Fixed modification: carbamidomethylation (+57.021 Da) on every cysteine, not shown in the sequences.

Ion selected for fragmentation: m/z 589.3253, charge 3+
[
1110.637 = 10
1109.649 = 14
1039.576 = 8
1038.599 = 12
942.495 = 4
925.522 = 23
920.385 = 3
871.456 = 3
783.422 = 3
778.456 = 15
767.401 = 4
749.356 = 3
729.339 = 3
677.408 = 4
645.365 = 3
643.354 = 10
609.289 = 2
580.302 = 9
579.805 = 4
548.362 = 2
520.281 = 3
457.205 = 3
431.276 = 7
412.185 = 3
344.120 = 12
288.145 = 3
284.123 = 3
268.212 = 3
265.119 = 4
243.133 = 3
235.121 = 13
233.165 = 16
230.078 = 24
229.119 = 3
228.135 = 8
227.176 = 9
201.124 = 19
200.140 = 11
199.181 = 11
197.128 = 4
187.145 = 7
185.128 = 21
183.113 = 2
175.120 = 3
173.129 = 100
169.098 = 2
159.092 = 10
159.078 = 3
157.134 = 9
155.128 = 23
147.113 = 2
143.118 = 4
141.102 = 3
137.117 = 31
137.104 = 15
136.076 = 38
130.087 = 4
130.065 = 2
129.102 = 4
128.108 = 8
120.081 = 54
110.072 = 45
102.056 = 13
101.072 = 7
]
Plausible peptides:
* SINDNIAIFTEVQK[Label:13C(6)15N(2)]R[Label:13C(6)15N(4)], 99%
Theoretical neutral mass: 1764.9489 Da | Mass error: +2.9 ppm | Intensity explained: 43% | Bonds covered: 8 of 14
Assignments: {"immonium Q": 101.07, "immonium E": 102.06, "immonium F": 120.08, "a2+": 173.13, "b2-H2O+": 183.11, "y1+": 185.13, "b2+": 201.12, "internal NDN": 344.12, "b4-H2O+": 412.19, "internal INDN": 457.21, "y4+": 548.36, "y5+": 677.41, "y6+": 778.46, "y13++": 783.42, "y7+": 925.52, "y8+": 1038.60, "y9+": 1109.65}

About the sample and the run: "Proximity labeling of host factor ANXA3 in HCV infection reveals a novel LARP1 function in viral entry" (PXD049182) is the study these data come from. Experimental condition: organism: Homo sapiens; hepatitis C virus; strain: Huh7.5; material: cell lysate streptavidin pull-down; extract: biotinylated proteins, streptavidin enrichment, in-gel trypsin digest. Digested with trypsin. Instrument: Q Exactive (fragmentation by HCD).